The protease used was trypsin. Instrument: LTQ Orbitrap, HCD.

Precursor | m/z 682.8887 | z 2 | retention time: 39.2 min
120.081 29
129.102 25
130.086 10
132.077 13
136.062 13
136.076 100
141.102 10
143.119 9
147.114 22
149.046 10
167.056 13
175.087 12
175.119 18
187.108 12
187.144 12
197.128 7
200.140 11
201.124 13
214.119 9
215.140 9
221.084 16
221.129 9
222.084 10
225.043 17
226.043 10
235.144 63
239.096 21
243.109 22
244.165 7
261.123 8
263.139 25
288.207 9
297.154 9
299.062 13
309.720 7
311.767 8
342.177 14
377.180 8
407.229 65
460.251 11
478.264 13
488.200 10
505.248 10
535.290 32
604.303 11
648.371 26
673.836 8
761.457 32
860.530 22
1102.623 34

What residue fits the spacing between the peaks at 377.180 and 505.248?
Gap of 128.068 observed, consistent with residue mass 128.059 for glutamine (Q).

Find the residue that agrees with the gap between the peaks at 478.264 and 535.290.
Observed difference: 57.026. Matching residue: glycine (G). Residue mass: 57.021.

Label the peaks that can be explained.
136.08: imm Y; 407.23: y3; 235.14: a2; 1102.62: y10; 761.46: y7; 535.29: y5; 648.37: y6; 129.10: y1-H2O; 263.14: b2; 147.11: y1; 243.11: int NQ; 860.53: y8; 342.18: int VNQ; 478.26: y4; 604.30: b5; 130.09: y1-NH3; 505.25: b4; 214.12: int VN; 261.12: int PY; 377.18: b3

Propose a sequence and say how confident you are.
* YVNQVIIGAPYK [confident]

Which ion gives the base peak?
At m/z 136.076 the ion is imm Y, which denotes the immonium ion of tyrosine.

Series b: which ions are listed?
b2, b3, b4 and b5.

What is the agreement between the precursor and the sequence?
The error is +9.4 ppm, given a calculated m/z of 682.8823.